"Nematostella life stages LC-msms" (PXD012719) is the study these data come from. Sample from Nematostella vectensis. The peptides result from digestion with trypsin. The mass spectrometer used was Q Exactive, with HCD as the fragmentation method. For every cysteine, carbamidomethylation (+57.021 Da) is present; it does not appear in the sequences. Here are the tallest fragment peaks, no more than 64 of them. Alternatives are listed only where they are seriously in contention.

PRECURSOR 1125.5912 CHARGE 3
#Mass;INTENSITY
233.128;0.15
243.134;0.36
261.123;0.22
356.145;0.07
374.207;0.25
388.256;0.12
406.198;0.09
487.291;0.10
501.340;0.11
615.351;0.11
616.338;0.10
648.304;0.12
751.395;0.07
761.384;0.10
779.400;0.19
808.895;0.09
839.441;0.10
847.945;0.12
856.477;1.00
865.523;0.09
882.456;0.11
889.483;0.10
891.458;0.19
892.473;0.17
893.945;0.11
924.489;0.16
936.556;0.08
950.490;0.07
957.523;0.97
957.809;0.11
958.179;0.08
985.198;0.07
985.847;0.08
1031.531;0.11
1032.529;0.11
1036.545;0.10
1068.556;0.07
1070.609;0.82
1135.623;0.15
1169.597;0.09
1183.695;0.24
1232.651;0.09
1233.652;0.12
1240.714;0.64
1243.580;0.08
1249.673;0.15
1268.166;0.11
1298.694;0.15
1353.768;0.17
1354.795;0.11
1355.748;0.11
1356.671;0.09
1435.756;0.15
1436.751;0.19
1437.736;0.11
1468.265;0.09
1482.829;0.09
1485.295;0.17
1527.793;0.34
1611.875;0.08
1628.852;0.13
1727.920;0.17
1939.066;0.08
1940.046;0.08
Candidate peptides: {"EIYPYILQQCKPVMEELGILTPEELGLAK": "99%"}
Mods: only the fixed ones
Calculated monoisotopic mass: 3373.7553 Da
Precursor mass error: -1.1 ppm
Share of listed intensity explained: 63%
Source protein: Cytochrome c oxidase subunit 5A, mitochondrial (NEMVEDRAFT_v1g175253, A7SX99)
Position in protein: 82-110
Organism: Nematostella vectensis
Peak labels:
233.128  internal YP-CO
243.134  b2
261.123  internal YP
356.145  internal PEE
374.207  internal IYP
388.256  y4
406.198  b3
487.291  internal PYIL
501.340  y5
615.351  internal PYILQ
648.304  b5-H2O
761.384  b6-H2O
779.400  b6
839.441  y8-NH3
856.477  y8
882.456  b14²⁺
892.473  b7
957.523  y9
1070.609  y10
1169.597  y21-NH3²⁺
1183.695  y11
1233.652  y22-NH3²⁺
1240.714  y12
1298.694  y23²⁺
1437.736  b24²⁺
1482.829  y14
1485.295  y26²⁺
1611.875  y15
1939.066  y18